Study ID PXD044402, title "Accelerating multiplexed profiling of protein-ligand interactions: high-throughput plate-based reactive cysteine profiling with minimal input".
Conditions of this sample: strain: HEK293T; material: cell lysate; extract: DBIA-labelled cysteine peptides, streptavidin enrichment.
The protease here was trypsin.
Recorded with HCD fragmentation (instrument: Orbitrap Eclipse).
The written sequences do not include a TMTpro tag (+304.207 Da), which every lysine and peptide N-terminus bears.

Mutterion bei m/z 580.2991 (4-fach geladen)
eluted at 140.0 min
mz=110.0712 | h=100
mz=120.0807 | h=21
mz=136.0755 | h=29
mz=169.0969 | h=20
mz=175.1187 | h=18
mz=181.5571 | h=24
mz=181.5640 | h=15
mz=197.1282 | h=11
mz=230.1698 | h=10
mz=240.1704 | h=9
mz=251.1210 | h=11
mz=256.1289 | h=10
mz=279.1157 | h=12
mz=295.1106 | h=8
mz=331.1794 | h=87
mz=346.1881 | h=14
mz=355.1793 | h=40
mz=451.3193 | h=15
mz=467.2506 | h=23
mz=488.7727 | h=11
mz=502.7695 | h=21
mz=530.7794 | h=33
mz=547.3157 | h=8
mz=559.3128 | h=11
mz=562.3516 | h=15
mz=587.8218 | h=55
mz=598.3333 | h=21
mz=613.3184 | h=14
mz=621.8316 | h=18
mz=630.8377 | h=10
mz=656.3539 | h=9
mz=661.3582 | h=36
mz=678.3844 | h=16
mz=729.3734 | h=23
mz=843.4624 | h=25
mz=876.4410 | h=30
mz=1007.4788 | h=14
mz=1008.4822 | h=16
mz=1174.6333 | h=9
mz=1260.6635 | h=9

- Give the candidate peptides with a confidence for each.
  RDDLEALGHMFMYFLR, confident

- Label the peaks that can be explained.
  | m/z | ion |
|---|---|
| 110.0712 | immonium H |
| 120.0807 | immonium F |
| 136.0755 | immonium Y |
| 175.1187 | y1 |
| 251.1210 | internal MF-CO |
| 279.1157 | internal MF |
| 295.1106 | internal MY |
| 346.1881 | b3^2 |
| 467.2506 | b5^2 |
| 502.7695 | b6^2 |
| 559.3128 | b7^2 |
| 587.8218 | b8^2 |
| 598.3333 | y4 |
| 656.3539 | b9^2 |
| 729.3734 | y5 |
| 876.4410 | y6 |
| 1007.4788 | y7 |
| 1008.4822 | y7+i |
| 1174.6333 | b8 |

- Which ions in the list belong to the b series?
  b3, b5, b6, b7, b8 and b9.